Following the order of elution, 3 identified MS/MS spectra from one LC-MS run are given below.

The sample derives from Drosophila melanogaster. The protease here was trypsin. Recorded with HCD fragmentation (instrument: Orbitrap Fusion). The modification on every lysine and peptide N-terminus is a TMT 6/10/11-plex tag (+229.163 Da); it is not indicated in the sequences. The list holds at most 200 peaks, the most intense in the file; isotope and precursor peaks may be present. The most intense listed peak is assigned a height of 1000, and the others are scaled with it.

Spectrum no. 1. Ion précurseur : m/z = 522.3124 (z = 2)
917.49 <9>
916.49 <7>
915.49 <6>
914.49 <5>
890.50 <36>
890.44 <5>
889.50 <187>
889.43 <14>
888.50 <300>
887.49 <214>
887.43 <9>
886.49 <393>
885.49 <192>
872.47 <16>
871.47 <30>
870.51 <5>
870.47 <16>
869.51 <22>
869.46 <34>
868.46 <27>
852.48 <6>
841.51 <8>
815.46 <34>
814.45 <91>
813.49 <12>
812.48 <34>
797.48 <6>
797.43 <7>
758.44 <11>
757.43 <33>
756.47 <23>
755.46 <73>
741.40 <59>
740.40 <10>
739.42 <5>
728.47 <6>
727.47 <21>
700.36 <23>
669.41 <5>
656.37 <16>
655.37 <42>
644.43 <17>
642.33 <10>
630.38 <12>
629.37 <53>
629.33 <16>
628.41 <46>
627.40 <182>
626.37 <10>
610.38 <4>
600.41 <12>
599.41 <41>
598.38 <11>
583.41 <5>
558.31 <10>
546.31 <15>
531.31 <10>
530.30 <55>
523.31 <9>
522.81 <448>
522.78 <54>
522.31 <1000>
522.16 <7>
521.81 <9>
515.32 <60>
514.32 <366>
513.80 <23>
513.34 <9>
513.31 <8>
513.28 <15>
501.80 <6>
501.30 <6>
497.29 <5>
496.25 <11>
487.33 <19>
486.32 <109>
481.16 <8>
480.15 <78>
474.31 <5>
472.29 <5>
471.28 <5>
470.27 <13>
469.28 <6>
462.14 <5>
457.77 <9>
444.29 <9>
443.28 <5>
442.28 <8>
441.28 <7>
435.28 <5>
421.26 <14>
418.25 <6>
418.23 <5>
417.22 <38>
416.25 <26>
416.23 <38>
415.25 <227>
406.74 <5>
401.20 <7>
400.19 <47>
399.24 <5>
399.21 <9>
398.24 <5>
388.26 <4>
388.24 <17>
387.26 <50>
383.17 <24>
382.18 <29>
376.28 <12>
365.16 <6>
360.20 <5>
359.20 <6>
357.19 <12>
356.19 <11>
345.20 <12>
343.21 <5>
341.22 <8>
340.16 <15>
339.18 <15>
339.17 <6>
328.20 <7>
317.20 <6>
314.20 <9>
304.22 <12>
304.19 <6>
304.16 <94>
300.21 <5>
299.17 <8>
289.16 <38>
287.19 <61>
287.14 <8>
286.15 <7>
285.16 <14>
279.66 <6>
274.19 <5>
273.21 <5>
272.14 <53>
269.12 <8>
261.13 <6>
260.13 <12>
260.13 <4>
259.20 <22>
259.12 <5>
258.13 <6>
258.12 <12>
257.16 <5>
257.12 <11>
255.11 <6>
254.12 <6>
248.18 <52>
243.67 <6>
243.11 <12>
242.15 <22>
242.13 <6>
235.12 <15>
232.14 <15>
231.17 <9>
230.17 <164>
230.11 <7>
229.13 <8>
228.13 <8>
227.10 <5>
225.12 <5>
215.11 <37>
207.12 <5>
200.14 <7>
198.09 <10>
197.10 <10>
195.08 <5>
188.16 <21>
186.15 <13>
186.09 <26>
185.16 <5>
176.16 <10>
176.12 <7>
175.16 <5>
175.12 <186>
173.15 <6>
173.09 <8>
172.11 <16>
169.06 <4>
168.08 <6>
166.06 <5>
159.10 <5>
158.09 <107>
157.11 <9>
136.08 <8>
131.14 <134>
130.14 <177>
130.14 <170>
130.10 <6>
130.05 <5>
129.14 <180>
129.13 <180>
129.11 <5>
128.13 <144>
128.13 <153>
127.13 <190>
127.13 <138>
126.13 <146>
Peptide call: GQVIQGGR, probability 99%
Marked peaks:
175.12 y1
232.14 y2
289.16 y3
417.22 y4
530.30 y5
629.37 y6
757.43 y7
287.19 b1
415.25 b2
514.32 b3
627.40 b4
755.46 b5
812.48 b6
869.51 b7
157.11 y1-H2O
158.09 y1-NH3
215.11 y2-NH3
272.14 y3-NH3
399.21 y4-H2O
400.19 y4-NH3
513.28 y5-NH3
740.40 y7-NH3
497.29 b3-NH3
610.38 b4-NH3
852.48 b7-NH3
259.20 a1
387.26 a2
486.32 a3
599.41 a4
727.47 a5
841.51 a7
513.31 precursor-H2O++
513.80 precursor-NH3++
522.31 precursor++
186.09 internal QG
200.14 internal QV-CO
228.13 internal QV
242.15 internal IQ
243.11 internal QGG
299.17 internal IQG
341.22 internal QVI
356.19 internal IQGG
398.24 internal VIQG
469.28 internal QVIQ
129.11 immonium R
230.17 whole tag
126.13 reporter
127.13 reporter
127.13 reporter
128.13 reporter
128.13 reporter
129.13 reporter
129.14 reporter
130.14 reporter
130.14 reporter
131.14 reporter
159.10 y1-NH3 isotope
176.12 y1 isotope
231.17 whole tag isotope
388.26 a2 isotope
401.20 y4-NH3 isotope
416.25 b2 isotope
418.23 y4 isotope
487.33 a3 isotope
515.32 b3 isotope
522.81 precursor++ isotope
523.31 precursor++ 2nd isotope
531.31 y5 isotope
600.41 a4 isotope
628.41 b4 isotope
630.38 y6 isotope
728.47 a5 isotope
756.47 b5 isotope
758.44 y7 isotope
813.49 b6 isotope
870.51 b7 isotope

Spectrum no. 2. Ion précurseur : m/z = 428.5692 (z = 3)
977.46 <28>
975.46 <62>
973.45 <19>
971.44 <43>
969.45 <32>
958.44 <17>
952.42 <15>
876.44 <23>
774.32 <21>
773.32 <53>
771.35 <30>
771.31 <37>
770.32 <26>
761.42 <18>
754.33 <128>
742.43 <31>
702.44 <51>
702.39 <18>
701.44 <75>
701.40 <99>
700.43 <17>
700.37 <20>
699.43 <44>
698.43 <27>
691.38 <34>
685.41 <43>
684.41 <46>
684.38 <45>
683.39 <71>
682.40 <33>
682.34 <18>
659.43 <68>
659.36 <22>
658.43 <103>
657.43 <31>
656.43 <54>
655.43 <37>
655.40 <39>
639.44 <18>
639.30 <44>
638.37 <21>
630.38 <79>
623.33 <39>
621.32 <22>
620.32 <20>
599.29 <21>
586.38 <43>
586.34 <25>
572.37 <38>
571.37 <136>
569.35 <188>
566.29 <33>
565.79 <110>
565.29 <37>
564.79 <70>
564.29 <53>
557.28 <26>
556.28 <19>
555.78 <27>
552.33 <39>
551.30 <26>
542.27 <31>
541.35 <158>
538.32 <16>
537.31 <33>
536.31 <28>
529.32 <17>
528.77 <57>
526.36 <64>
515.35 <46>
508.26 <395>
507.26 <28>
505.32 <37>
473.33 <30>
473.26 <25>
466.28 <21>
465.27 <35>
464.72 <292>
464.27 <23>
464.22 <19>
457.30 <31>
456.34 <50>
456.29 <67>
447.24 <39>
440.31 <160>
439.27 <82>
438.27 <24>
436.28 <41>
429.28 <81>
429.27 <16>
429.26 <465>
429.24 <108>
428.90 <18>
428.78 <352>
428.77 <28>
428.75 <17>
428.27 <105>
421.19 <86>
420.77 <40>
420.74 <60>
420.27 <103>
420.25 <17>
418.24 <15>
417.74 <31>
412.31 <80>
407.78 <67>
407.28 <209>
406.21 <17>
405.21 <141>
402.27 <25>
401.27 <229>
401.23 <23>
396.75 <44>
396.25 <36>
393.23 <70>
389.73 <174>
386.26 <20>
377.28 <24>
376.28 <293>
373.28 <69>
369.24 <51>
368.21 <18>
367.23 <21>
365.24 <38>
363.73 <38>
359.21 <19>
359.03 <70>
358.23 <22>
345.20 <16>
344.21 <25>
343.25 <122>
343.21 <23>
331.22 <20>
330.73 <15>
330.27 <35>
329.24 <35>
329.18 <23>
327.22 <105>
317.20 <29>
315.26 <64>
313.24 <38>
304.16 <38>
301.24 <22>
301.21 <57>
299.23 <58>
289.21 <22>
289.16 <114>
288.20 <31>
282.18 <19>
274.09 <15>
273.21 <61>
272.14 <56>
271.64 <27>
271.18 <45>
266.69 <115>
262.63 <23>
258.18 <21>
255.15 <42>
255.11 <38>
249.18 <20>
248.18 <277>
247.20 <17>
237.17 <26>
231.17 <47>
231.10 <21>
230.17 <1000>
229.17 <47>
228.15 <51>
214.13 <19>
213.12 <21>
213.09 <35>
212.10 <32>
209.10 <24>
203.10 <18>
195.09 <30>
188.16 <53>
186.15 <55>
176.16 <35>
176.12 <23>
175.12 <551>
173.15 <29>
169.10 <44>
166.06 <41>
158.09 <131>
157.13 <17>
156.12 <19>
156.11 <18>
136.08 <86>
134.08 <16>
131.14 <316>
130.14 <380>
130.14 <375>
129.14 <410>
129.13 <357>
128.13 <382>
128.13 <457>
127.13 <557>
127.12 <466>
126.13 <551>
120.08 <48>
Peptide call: ILDNGHTER, probability 90%
Marked peaks:
175.12 y1
304.16 y2
405.21 y3
542.27 y4
271.64 y4++
599.29 y5
343.25 b1
456.34 b2
571.37 b3
742.43 b5
158.09 y1-NH3
262.63 y4-H2O++
315.26 a1
230.17 whole tag
126.13 reporter
127.12 reporter
127.13 reporter
128.13 reporter
128.13 reporter
129.13 reporter
129.14 reporter
130.14 reporter
130.14 reporter
131.14 reporter
176.12 y1 isotope
231.17 whole tag isotope
406.21 y3 isotope
572.37 b3 isotope

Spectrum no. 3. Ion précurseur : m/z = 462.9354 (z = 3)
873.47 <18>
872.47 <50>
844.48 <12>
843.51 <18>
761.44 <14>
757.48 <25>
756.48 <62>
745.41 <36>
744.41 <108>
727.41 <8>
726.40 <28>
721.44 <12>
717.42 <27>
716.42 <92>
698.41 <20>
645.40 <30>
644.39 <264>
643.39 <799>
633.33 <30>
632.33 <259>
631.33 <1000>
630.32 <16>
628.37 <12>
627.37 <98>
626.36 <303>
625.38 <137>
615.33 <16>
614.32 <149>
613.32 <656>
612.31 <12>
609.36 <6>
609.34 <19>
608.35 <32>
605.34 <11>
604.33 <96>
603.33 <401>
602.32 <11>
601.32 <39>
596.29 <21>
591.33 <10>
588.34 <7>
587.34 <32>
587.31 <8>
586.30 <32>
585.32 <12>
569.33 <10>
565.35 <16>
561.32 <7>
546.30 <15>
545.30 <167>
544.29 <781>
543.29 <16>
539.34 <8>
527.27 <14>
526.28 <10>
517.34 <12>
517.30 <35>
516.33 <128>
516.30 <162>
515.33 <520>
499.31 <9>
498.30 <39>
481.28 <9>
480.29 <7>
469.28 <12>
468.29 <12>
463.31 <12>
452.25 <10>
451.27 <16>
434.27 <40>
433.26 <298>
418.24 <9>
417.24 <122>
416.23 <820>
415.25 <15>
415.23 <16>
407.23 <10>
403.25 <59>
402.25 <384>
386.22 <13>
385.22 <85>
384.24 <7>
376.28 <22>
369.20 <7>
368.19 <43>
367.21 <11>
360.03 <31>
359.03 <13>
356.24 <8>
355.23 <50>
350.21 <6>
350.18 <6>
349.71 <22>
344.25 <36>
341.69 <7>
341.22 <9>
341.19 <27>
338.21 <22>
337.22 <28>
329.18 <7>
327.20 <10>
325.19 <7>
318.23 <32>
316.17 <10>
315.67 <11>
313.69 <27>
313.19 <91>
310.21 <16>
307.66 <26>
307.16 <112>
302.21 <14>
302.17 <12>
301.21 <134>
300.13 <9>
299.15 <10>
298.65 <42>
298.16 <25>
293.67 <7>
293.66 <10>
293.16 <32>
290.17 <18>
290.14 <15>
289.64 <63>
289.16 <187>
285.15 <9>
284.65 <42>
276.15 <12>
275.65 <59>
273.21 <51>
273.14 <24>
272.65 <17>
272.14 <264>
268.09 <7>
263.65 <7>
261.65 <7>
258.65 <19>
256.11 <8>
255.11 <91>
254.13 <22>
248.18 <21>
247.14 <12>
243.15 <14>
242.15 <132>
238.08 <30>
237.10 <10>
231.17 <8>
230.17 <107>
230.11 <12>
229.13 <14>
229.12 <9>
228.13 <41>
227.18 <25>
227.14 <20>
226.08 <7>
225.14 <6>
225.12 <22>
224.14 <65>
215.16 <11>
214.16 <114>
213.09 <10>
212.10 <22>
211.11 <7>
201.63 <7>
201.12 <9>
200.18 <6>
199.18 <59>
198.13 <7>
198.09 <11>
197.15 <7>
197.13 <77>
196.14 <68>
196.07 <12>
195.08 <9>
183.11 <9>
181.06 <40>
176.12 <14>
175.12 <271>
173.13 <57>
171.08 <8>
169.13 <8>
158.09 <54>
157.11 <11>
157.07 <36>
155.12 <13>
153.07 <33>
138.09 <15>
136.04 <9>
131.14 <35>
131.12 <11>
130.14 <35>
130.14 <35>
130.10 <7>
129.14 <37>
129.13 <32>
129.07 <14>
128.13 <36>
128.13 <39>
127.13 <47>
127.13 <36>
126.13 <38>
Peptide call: ADQSIQLINR, probability 99%
Marked peaks:
175.12 y1
289.16 y2
402.25 y3
515.33 y4
643.39 y5
756.48 y6
843.51 y7
301.21 b1
416.23 b2
544.29 b3
631.33 b4
744.41 b5
872.47 b6
157.11 y1-H2O
158.09 y1-NH3
272.14 y2-NH3
384.24 y3-H2O
385.22 y3-NH3
498.30 y4-NH3
626.36 y5-NH3
526.28 b3-H2O
527.27 b3-NH3
613.32 b4-H2O
726.40 b5-H2O
273.21 a1
516.30 a3
603.33 a4
716.42 a5
844.48 a6
173.13 internal SI-CO
183.11 internal SI-H2O
199.18 internal LI-CO
201.12 internal SI
214.16 internal IQ-CO
227.18 internal LI
228.13 internal IN
242.15 internal IQ
329.18 internal QSI
341.22 internal LIN
355.23 internal IQL
469.28 internal QLIN
230.17 whole tag
126.13 reporter
127.13 reporter
127.13 reporter
128.13 reporter
128.13 reporter
129.13 reporter
129.14 reporter
130.14 reporter
130.14 reporter
131.14 reporter
176.12 y1 isotope
200.18 internal LI-CO isotope
215.16 internal IQ-CO isotope
231.17 whole tag isotope
243.15 internal IQ isotope
273.14 y2-NH3 isotope
290.17 y2 isotope
302.21 b1 isotope
356.24 internal IQL isotope
386.22 y3-NH3 isotope
403.25 y3 isotope
417.24 b2 isotope
418.24 b2 2nd isotope
499.31 y4-NH3 isotope
516.33 y4 isotope
517.30 a3 isotope
517.34 y4 2nd isotope
545.30 b3 isotope
546.30 b3 2nd isotope
604.33 a4 isotope
605.34 a4 2nd isotope
614.32 b4-H2O isotope
615.33 b4-H2O 2nd isotope
627.37 y5-NH3 isotope
628.37 y5-NH3 2nd isotope
632.33 b4 isotope
633.33 b4 2nd isotope
644.39 y5 isotope
645.40 y5 2nd isotope
717.42 a5 isotope
727.41 b5-H2O isotope
745.41 b5 isotope
757.48 y6 isotope
873.47 b6 isotope